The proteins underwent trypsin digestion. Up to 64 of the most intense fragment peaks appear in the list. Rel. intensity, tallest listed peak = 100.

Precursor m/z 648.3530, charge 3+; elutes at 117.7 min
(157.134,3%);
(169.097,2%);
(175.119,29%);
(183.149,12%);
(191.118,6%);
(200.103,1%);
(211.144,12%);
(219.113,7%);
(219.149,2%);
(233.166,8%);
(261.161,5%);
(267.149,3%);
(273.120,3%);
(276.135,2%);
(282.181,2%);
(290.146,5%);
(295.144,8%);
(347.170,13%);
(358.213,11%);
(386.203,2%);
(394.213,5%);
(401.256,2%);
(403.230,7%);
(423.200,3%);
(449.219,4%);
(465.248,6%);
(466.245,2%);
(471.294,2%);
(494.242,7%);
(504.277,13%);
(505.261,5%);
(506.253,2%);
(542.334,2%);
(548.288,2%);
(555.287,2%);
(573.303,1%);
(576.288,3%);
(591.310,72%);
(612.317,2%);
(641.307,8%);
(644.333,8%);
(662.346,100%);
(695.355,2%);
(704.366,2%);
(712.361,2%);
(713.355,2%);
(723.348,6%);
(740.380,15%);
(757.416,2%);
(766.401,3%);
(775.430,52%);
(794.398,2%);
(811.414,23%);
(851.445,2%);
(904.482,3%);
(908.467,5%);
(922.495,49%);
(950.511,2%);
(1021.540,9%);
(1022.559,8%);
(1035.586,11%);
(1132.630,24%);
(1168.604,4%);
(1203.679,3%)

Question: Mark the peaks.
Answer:
  169.097 AP internal
  175.119 y1
  183.149 PL-CO internal
  191.118 a2
  200.103 AQ internal
  211.144 PL internal
  219.113 b2
  233.166 LF-CO internal
  261.161 LF internal
  267.149 FF-CO internal
  273.120 y2-NH3
  276.135 QF internal
  282.181 APL internal
  290.146 y2
  295.144 FF internal
  347.170 b3
  358.213 PLF internal
  386.203 y3-NH3
  394.213 FFV internal
  403.230 y3
  423.200 QFF internal
  465.248 FFVA internal
  466.245 a4
  471.294 PLFL internal
  494.242 b4
  504.277 y4
  542.334 PLFLA internal
  573.303 y5-H2O
  591.310 y5
  641.307 b5
  644.333 y6-H2O
  662.346 y6
  723.348 b6-NH3
  740.380 b6
  757.416 y7-H2O
  775.430 y7
  811.414 b7
  904.482 y8-H2O
  908.467 b8
  922.495 y8
  1021.540 b9
  1035.586 y9
  1132.630 y10
  1203.679 y11

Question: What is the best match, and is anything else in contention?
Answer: FAQFFVAPLFLASTLDR, 99%

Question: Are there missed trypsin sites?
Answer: The peptide contains none.